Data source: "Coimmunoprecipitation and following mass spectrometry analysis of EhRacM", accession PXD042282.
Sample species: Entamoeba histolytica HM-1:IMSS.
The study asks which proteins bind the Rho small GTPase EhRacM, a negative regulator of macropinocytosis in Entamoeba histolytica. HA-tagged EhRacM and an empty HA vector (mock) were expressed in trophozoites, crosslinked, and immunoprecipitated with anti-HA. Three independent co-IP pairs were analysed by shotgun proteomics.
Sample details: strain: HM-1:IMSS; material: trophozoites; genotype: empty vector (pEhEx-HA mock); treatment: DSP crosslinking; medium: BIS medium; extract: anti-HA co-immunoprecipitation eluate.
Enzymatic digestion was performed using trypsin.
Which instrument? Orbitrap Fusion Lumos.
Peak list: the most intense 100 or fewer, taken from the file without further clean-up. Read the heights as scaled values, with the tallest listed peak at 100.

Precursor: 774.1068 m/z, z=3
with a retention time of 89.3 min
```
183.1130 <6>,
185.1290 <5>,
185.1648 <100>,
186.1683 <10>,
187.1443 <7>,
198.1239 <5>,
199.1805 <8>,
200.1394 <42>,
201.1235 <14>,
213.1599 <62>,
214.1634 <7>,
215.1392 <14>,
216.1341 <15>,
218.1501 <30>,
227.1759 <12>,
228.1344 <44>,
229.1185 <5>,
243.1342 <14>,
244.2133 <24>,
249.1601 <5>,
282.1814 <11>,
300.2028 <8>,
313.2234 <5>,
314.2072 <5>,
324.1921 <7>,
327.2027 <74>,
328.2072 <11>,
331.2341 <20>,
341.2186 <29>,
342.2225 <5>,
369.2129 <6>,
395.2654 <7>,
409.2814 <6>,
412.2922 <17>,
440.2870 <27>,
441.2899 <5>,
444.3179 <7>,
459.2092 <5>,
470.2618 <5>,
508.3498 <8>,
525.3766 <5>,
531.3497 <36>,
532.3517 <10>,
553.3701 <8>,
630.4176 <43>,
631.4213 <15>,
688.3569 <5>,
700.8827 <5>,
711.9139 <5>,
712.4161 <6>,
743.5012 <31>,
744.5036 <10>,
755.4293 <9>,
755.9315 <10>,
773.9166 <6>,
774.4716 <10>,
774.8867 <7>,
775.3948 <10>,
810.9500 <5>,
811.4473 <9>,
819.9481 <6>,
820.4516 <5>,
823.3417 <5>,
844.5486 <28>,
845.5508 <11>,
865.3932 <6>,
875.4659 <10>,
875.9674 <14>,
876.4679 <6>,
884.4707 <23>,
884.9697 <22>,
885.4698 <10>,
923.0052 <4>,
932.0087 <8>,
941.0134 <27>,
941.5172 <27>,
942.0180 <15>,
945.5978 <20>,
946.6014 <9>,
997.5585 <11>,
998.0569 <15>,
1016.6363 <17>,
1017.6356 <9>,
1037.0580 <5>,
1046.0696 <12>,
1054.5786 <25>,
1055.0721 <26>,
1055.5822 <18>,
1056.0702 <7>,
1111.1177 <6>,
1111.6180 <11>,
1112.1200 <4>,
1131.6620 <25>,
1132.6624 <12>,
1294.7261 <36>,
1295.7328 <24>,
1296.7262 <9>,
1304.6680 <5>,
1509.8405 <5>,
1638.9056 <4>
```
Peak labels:
218.1501  y_2 +AK
331.2341  y_3 +I
444.3179  y_4 +L
531.3497  y_5 +S
630.4176  y_6 +V
743.5012  y_7 +L
844.5486  y_8 +T
945.5978  y_9 +T
1016.6363  y_10 +A
1131.6620  y_11 +D
1294.7261  y_12 +Y
711.9139  y_13++ +K
1509.8405  y_14 +S
755.4293  y_14++
1638.9056  y_15 +E
819.9481  y_15++
884.4707  y_16++ +E
941.0134  y_17++ +L
997.5585  y_18++ +L
1054.5786  y_19++ +N
1111.1177  y_20++ +L
213.1599  b_2 +VL
327.2027  b_3 +N
440.2870  b_4 +L
553.3701  b_5 +L
1304.6680  b_11
688.3569  b_12++ +A
200.1394  y_2-H2O
201.1235  y_2-NH3
313.2234  y_3-H2O
314.2072  y_3-NH3
810.9500  y_15-H2O++
875.4659  y_16-H2O++
932.0087  y_17-H2O++
1046.0696  y_19-NH3++
185.1648  a_2
412.2922  a_4
525.3766  a_5
185.1290  internal IA
187.1443  internal TL-CO
198.1239  internal SK-H2O
199.1805  internal LL-CO
215.1392  internal TL
216.1341  internal SK
227.1759  internal LL
228.1344  internal LN
243.1342  internal LE
341.2186  internal LNL
459.2092  internal LEES
470.2618  internal NLLE
186.1683  a_2 isotope
214.1634  b_2 isotope
328.2072  b_3 isotope
342.2225  internal LNL isotope
441.2899  b_4 isotope
532.3517  y_5 isotope
631.4213  y_6 isotope
712.4161  y_13++ isotope
744.5036  y_7 isotope
755.9315  y_14++ isotope
811.4473  y_15-H2O++ isotope
820.4516  y_15++ isotope
845.5508  y_8 isotope
875.9674  y_16-H2O++ isotope
876.4679  y_16-H2O++ 2nd isotope
884.9697  y_16++ isotope
885.4698  y_16++ 2nd isotope
941.5172  y_17++ isotope
942.0180  y_17++ 2nd isotope
946.6014  y_9 isotope
998.0569  y_18++ isotope
1017.6356  y_10 isotope
1055.0721  y_19++ isotope
1055.5822  y_19++ 2nd isotope
1111.6180  y_20++ isotope
1112.1200  y_20++ 2nd isotope
1132.6624  y_11 isotope
1295.7328  y_12 isotope
1296.7262  y_12 2nd isotope
Candidates:
* VLNLLEESKYDATTLVSLIAK: 99%
Formula: C105H178N24O34; Precursor mass error: +2.1 ppm; Explained intensity: 89%; Backbone bonds with an ion: 19 of 20; Observed mass: 2319.299 Da; Order not shown by the fragments: A20-K21